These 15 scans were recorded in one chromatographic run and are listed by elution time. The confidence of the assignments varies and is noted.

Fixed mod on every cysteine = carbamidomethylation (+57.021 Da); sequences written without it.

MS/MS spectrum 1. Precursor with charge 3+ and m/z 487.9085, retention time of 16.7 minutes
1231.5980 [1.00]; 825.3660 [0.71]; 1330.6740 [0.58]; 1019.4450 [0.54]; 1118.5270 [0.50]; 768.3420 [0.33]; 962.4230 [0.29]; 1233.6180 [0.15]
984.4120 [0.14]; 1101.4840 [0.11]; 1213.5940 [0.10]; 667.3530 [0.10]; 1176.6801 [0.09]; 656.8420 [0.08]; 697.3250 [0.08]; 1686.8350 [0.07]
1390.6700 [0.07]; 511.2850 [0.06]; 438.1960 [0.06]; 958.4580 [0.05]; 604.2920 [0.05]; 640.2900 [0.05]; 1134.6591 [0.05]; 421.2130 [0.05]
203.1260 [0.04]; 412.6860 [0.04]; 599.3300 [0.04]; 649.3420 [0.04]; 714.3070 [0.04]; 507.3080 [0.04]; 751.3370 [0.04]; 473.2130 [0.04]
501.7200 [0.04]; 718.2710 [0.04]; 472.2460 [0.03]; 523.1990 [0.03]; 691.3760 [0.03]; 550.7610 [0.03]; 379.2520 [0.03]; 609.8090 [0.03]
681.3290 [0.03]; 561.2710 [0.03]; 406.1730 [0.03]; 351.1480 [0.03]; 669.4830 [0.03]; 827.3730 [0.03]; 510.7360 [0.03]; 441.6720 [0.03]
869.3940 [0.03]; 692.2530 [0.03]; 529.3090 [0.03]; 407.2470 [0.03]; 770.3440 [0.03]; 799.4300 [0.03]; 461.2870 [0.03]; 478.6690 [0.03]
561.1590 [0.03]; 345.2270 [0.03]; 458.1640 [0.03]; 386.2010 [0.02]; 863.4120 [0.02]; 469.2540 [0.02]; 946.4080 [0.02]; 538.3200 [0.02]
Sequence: MVLVGHGAGGYNMR (secure, 99%)
PTMs: none
Explained intensity: 63%
Neutral mass: 1460.704 Da
Fragment annotation: y5 (640.2900); y7 (768.3420); y8 (825.3660); y9 (962.4230); y10 (1019.4450); y11 (1118.5270); y12 (1231.5980); y13 (1330.6740); y10-NH3++ (501.7200); y11-NH3 (1101.4840)

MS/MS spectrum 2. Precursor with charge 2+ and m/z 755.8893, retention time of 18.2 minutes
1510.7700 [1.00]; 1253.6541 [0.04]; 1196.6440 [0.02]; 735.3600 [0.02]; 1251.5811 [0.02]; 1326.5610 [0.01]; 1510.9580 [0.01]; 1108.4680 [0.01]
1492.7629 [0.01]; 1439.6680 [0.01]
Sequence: AWGPGDGRPVEELK (uncertain, 60%)
Neutral mass: 1509.764 Da
Fragment annotation: y11 (1196.6440); y12 (1253.6541); b12 (1251.5811); parent (1510.7700)

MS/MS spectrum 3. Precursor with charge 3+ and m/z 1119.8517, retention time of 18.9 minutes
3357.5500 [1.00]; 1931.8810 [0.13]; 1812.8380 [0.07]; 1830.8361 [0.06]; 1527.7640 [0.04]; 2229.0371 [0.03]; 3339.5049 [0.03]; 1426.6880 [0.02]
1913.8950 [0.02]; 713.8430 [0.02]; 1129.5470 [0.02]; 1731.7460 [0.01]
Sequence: VEEPKAEETEETEETVTPAEPEAETSAEPAK (uncertain, 60%)
Neutral mass: 3356.533 Da
Fragment annotation: y11 (1129.5470); y14 (1426.6880); y14++ (713.8430); b15 (1731.7460); b16 (1830.8361); b17 (1931.8810); b20 (2229.0371); b16-H2O (1812.8380); b17-H2O (1913.8950); parent (3357.5500)

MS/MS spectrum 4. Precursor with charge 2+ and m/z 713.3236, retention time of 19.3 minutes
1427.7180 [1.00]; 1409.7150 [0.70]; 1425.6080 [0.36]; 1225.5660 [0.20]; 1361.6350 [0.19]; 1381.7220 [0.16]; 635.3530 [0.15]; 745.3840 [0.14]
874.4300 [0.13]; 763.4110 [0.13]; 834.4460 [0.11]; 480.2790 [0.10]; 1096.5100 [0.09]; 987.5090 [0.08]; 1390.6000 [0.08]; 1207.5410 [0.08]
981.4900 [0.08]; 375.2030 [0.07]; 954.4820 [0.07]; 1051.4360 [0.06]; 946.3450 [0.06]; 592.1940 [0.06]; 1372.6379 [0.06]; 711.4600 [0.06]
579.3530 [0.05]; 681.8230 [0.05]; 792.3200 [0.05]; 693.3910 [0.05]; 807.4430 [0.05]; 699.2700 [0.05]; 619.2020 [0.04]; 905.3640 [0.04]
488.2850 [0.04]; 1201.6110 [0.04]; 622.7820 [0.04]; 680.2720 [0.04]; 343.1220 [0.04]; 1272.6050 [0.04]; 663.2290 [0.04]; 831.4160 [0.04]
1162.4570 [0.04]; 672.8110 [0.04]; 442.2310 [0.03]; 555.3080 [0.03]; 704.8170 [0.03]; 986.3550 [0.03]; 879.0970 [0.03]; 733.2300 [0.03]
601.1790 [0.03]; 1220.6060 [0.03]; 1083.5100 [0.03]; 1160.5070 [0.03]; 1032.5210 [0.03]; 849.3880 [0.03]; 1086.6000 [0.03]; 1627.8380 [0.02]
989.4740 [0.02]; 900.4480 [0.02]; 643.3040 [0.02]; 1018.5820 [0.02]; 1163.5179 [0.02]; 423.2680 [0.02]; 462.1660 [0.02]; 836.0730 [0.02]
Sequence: AEEDM(ox)AQFLAER (secure, 99%)
PTMs: oxidation on M5
Explained intensity: 21%
Neutral mass: 1424.633 Da
Fragment annotation: y3 (375.2030); y4 (488.2850); y5 (635.3530); y6 (763.4110); y7 (834.4460); y8 (981.4900); y9 (1096.5100); y10 (1225.5660); b5 (592.1940); b6 (663.2290); b9 (1051.4360); y9-CH4SO (1032.5210); y10-H2O (1207.5410); parent-NH3++ (704.8170); int. DM(ox)AQ (462.1660)

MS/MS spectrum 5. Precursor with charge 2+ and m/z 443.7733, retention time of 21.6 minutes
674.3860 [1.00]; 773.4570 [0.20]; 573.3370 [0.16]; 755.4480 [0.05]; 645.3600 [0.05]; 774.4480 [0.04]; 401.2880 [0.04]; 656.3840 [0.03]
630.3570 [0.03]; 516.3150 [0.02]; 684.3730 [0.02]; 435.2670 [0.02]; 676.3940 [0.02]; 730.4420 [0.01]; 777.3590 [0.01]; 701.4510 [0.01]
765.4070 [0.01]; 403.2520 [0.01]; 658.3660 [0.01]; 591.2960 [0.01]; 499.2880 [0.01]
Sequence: LVTGDLIR (secure, 99%)
PTMs: none
Explained intensity: 84%
Neutral mass: 885.532 Da
Fragment annotation: y3 (401.2880); y4 (516.3150); y5 (573.3370); y6 (674.3860); y7 (773.4570); y4-NH3 (499.2880); y7-H2O (755.4480)

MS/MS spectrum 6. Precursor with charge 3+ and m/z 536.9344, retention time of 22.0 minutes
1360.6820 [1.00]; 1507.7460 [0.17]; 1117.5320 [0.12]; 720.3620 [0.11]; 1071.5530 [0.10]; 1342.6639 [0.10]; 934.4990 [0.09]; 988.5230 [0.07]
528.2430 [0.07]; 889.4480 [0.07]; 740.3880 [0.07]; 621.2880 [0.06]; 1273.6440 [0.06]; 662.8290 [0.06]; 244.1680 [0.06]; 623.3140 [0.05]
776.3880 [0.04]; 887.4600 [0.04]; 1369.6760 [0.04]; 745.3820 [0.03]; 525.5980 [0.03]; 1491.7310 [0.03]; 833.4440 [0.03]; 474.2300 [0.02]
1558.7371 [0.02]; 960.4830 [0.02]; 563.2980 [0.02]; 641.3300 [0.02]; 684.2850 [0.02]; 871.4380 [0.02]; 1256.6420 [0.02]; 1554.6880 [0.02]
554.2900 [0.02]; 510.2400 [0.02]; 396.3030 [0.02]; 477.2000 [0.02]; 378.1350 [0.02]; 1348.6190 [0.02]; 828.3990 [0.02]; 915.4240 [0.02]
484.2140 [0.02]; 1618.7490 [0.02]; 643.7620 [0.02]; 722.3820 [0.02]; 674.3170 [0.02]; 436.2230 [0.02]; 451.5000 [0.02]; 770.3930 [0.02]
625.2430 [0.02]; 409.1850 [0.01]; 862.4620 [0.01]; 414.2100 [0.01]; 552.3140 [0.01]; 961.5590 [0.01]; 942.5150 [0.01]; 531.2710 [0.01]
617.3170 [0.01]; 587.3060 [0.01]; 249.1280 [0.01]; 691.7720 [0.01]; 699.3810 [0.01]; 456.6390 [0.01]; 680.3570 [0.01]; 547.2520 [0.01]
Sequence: TFSTTHTIVFDDPK (secure, 99%)
PTMs: none
Explained intensity: 66%
Neutral mass: 1607.781 Da
Fragment annotation: y2 (244.1680); y4 (474.2300); y5 (621.2880); y6 (720.3620); y7 (833.4440); y8 (934.4990); y9 (1071.5530); y11 (1273.6440); y12 (1360.6820); y13 (1507.7460); b2 (249.1280); b8 (889.4480); b9 (988.5230); y11-NH3 (1256.6420); y12-H2O (1342.6639); y13-H2O++ (745.3820); b8-H2O (871.4380); b8-H2O++ (436.2230); b12-H2O++ (674.3170); parent-NH3+++ (531.2710); int. FDD (378.1350); int. VFDD (477.2000)

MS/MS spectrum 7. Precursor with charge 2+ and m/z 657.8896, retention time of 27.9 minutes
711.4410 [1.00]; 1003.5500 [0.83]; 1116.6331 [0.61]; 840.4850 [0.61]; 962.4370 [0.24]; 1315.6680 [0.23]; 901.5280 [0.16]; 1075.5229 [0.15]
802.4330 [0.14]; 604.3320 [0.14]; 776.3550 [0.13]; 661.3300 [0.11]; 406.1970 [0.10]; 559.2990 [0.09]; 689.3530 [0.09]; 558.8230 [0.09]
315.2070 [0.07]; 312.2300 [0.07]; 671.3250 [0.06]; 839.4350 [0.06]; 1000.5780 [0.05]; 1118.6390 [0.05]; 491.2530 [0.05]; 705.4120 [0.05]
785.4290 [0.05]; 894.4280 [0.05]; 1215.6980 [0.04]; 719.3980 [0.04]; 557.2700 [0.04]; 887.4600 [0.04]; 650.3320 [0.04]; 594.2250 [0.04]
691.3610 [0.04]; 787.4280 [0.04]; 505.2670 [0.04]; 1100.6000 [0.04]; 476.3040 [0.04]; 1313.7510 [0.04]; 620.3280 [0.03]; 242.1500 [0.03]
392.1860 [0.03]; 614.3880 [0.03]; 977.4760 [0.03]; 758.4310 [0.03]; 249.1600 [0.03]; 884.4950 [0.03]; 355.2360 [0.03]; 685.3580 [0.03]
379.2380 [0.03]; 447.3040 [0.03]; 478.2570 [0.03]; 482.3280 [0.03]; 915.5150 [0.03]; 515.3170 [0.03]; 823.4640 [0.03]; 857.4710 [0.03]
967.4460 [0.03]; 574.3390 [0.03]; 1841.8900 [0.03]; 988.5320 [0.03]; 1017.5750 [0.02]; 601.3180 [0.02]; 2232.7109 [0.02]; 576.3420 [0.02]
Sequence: VVIYEPVTVPAK (secure, 99%)
PTMs: none
Explained intensity: 58%
Neutral mass: 1313.765 Da
Fragment annotation: y3 (315.2070); y5 (515.3170); y6 (614.3880); y7 (711.4410); y8 (840.4850); y9 (1003.5500); y10 (1116.6331); y10++ (558.8230); y11 (1215.6980); b3 (312.2300); b5 (604.3320); b9 (1000.5780); y8-NH3 (823.4640); a5 (576.3420); int. IYE (406.1970); int. VIYE (505.2670)

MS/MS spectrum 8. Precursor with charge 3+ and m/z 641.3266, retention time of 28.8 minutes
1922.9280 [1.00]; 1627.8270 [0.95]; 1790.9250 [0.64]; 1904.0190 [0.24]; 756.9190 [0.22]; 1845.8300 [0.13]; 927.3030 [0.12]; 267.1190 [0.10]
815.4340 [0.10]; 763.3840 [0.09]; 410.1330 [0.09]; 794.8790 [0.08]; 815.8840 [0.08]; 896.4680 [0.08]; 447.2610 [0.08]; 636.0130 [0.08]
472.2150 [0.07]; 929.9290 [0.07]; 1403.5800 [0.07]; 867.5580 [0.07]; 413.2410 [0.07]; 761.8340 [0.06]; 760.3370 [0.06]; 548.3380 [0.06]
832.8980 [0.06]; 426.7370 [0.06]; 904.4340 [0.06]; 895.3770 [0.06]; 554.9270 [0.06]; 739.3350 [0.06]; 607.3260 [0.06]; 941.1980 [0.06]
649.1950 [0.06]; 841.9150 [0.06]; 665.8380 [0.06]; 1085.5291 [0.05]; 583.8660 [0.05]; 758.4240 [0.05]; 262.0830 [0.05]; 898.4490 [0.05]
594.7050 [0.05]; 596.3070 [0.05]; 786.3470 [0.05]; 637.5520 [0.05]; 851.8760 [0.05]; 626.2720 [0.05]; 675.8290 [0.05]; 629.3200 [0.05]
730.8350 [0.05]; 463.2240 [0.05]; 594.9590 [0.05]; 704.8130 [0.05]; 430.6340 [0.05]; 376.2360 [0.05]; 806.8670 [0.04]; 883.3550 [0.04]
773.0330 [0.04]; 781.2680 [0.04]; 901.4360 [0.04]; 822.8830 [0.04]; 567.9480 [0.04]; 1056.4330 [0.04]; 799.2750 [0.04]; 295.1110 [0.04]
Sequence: MYDGSDEEKPILLAVGGK (probable, 90%)
PTMs: none
Explained intensity: 34%
Neutral mass: 1920.958 Da
Fragment annotation: y9 (867.5580); y15++ (756.9190); y16 (1627.8270); y17 (1790.9250); b2 (295.1110); b3 (410.1330); b8 (927.3030); b15-NH3++ (822.8830); a2 (267.1190)

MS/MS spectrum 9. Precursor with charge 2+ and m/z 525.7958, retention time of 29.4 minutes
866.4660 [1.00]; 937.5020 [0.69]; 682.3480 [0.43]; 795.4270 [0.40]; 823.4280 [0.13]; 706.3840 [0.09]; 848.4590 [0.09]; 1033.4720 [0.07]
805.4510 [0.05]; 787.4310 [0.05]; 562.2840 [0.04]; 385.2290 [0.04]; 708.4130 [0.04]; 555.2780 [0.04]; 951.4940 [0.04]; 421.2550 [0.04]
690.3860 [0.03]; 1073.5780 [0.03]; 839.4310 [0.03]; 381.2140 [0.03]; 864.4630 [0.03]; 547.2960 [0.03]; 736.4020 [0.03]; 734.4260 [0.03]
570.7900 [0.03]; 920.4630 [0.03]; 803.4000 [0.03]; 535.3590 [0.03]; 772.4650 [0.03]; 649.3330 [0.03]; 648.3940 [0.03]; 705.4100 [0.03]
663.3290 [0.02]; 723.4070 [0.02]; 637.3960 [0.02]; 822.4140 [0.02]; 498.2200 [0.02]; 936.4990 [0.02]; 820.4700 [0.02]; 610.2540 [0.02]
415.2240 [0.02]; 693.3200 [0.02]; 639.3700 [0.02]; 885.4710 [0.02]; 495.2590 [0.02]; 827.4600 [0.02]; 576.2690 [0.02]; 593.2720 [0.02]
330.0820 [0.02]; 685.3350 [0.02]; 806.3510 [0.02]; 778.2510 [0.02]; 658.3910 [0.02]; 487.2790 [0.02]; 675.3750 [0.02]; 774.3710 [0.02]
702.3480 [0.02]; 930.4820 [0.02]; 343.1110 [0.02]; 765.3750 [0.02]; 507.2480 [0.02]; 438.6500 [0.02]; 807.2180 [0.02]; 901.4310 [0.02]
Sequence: IAALSDVFSK (secure, 99%)
PTMs: none
Explained intensity: 61%
Neutral mass: 1049.577 Da
Fragment annotation: y3 (381.2140); y6 (682.3480); y7 (795.4270); y8 (866.4660); y9 (937.5020); y8-H2O (848.4590)

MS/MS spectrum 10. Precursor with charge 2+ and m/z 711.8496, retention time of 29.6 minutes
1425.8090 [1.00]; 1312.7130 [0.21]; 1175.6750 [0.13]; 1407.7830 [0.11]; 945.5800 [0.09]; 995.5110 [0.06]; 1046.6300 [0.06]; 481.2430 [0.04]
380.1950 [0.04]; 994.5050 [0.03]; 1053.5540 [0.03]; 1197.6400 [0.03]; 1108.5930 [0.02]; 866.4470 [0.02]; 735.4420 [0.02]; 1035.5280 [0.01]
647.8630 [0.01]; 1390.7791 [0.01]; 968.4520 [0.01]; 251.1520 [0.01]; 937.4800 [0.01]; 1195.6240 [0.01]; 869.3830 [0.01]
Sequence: NDSIGAYLIDGER (uncertain, 60%)
Neutral mass: 1421.685 Da
Fragment annotation: no assignments

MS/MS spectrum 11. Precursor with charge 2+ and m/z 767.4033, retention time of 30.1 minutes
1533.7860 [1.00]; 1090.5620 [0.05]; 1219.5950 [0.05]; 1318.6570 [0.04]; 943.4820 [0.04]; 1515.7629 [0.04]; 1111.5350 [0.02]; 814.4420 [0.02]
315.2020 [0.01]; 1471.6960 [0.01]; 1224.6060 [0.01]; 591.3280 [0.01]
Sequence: SKVEFEYLDLYK (secure, 99%)
PTMs: none
Explained intensity: 96%
Neutral mass: 1532.792 Da
Fragment annotation: y6 (814.4420); y7 (943.4820); y8 (1090.5620); y9 (1219.5950); y10 (1318.6570); b3 (315.2020); b9 (1111.5350); b10 (1224.6060); parent (1533.7860)

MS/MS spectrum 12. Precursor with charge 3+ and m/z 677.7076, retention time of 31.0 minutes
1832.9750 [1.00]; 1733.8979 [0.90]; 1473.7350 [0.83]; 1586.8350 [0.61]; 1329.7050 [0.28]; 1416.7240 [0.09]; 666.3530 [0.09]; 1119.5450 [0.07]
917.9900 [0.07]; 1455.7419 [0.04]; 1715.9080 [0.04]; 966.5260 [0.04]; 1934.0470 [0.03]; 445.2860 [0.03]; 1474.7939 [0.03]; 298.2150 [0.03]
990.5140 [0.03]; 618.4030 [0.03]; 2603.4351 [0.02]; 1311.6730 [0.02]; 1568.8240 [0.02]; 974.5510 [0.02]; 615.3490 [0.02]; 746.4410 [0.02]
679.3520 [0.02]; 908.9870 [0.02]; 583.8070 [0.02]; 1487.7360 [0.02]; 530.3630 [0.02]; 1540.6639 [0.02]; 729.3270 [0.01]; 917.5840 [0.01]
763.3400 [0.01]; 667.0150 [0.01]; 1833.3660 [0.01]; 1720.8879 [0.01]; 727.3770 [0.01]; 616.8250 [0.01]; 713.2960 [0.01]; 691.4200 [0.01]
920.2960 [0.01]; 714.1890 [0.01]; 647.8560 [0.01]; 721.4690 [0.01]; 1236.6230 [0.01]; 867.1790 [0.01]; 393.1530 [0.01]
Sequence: VVVFIGSPIEEDEKQLTK (secure, 99%)
PTMs: none
Explained intensity: 87%
Neutral mass: 2030.101 Da
Fragment annotation: y6 (746.4410); y8 (990.5140); y9 (1119.5450); y10++ (616.8250); y11 (1329.7050); y12 (1416.7240); y13 (1473.7350); y14 (1586.8350); y15 (1733.8979); y16 (1832.9750); y17++ (966.5260); b3 (298.2150); b4 (445.2860); y11-H2O (1311.6730); y13-H2O (1455.7419); y14-H2O (1568.8240); y15-H2O (1715.9080)

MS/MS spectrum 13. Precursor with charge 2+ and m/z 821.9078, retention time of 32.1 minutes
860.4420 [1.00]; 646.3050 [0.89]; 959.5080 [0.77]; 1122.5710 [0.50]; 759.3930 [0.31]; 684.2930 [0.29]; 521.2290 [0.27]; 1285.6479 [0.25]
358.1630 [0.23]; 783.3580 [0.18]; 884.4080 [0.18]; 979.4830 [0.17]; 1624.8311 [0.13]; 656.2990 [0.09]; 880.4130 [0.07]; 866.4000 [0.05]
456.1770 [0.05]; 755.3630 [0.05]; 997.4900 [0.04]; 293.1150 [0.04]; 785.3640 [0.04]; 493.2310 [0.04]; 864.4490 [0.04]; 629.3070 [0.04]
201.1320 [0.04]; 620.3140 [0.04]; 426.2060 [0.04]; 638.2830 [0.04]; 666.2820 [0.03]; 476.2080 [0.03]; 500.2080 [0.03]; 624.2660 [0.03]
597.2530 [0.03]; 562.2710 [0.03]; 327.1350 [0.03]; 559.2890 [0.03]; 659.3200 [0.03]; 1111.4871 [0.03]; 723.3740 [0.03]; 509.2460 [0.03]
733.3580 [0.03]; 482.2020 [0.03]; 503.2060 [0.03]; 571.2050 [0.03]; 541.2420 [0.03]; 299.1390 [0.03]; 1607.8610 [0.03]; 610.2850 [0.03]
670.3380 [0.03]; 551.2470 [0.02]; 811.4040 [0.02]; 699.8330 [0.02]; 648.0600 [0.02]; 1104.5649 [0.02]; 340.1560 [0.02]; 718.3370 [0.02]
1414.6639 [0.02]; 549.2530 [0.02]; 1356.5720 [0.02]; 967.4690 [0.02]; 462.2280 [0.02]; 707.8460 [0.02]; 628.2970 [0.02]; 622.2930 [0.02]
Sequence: DLEYYVTLPSGEEK (probable, 90%)
PTMs: none
Explained intensity: 83%
Neutral mass: 1641.801 Da
Fragment annotation: y4 (462.2280); y5 (549.2530); y6 (646.3050); y7 (759.3930); y8 (860.4420); y9 (959.5080); y10 (1122.5710); y11 (1285.6479); y12 (1414.6639); y12++ (707.8460); b3 (358.1630); b4 (521.2290); b5 (684.2930); b6 (783.3580); b7 (884.4080); b8 (997.4900); y6-H2O (628.2970); y10-H2O (1104.5649); b3-H2O (340.1560); b5-H2O (666.2820); b7-H2O (866.4000); b8-H2O (979.4830); a4 (493.2310); a5 (656.2990); a6 (755.3630); int. EY (293.1150); int. YY-CO (299.1390); int. YY (327.1350); int. YYV (426.2060); int. EYY (456.1770)

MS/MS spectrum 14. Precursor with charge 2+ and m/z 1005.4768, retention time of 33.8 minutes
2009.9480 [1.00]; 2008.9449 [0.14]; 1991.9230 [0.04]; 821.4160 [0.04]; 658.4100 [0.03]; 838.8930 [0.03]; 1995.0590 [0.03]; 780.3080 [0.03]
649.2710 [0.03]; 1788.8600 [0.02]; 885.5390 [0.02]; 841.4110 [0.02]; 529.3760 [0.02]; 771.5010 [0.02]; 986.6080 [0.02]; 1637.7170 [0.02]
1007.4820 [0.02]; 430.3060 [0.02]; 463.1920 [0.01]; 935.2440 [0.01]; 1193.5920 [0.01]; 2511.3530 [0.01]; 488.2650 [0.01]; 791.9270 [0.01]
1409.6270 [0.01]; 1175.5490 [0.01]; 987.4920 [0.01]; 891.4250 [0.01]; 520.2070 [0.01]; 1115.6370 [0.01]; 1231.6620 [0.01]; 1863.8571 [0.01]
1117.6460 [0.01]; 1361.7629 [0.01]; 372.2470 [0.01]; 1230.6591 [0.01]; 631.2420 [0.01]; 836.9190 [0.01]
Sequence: EGFEGEMDETNIEVGIIK (probable, 90%)
PTMs: none
Explained intensity: 69%
Neutral mass: 2008.939 Da
Fragment annotation: y4 (430.3060); y5 (529.3760); y6 (658.4100); y7 (771.5010); y8 (885.5390); y9 (986.6080); y10 (1115.6370); y11 (1230.6591); y15++ (838.8930); b4 (463.1920); b5 (520.2070); b17 (1863.8571); b6-H2O (631.2420); parent (2009.9480); y11 isotope (1231.6620)

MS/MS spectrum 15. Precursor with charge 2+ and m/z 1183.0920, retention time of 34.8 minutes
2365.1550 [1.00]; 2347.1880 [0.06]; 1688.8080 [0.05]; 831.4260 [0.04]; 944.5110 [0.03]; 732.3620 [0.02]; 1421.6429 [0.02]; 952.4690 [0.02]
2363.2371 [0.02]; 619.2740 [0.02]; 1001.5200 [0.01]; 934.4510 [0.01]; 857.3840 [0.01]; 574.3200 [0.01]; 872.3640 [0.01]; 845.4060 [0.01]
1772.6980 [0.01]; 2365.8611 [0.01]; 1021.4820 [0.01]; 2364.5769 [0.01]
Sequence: EQFDVLVIGGGATGSGCALDAATR (probable, 90%)
PTMs: only the fixed ones
Explained intensity: 84%
Neutral mass: 2364.169 Da
Fragment annotation: y9 (934.4510); y10 (1021.4820); y16 (1421.6429); b5 (619.2740); b6 (732.3620); b7 (831.4260); b8 (944.5110); b9 (1001.5200); parent (2365.1550)

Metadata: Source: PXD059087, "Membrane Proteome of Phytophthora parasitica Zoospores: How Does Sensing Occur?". In terms of species, the sample is from Phytophthora nicotianae. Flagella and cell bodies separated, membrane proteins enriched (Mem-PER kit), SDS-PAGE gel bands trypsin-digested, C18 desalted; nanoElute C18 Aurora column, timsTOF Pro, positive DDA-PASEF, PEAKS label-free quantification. Conditions of this sample: material: zoospore flagella membrane fraction; time: zoospore stage; medium: V8 liquid medium, then 2% water agar for 7 days, zoospores released in water; extract: membrane-enriched (Mem-PER), SDS-PAGE gel band in-gel tryptic digest. The proteins underwent trypsin digestion. Instrument = timsTOF Pro.